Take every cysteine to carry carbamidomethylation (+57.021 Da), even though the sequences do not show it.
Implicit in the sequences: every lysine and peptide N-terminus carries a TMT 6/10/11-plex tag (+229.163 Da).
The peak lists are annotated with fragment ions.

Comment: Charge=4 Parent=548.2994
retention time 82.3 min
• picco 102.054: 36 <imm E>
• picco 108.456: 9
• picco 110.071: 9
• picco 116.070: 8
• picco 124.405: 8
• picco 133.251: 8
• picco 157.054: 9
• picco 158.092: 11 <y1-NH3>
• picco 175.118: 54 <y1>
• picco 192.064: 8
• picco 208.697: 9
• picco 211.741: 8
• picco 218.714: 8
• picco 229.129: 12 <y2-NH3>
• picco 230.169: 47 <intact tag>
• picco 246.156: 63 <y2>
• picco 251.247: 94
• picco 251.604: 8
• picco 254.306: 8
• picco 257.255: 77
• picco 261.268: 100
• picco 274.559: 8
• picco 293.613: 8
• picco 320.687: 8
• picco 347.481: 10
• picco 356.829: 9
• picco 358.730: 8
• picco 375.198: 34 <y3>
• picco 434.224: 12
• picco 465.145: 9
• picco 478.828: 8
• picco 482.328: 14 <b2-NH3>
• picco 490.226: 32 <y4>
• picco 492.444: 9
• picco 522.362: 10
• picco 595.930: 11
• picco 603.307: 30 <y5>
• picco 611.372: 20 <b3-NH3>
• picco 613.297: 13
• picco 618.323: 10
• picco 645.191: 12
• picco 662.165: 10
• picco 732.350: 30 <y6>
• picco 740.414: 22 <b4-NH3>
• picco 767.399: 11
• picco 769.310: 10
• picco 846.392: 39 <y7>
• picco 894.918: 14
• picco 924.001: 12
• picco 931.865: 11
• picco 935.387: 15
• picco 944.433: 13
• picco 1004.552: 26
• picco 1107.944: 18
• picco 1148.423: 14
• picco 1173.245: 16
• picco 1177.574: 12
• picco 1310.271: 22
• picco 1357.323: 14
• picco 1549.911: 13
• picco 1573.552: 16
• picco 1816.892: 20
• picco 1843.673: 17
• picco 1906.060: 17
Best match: RIEEETKNELDEAR (0.99)
PTMs: only the fixed ones
Precursor error: -0.4 ppm
Species: Mytilus galloprovincialis
Measured neutral mass: 2189.168 Da

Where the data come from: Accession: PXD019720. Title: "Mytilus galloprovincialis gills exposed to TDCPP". This sample is of Mytilus galloprovincialis origin. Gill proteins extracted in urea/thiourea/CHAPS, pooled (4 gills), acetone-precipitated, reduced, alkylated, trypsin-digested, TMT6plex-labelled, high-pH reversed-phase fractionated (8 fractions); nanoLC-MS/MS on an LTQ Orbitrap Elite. Sample details: run type: fraction series; material: gills; mixed conditions: control, solvent control (acetone) and TDCPP 10 µg/L at 7 and 28 days; extract: high pH reversed-phase peptide fraction; fraction: fraction 1. The enzyme used for digestion was trypsin. Instrument = LTQ Orbitrap Elite.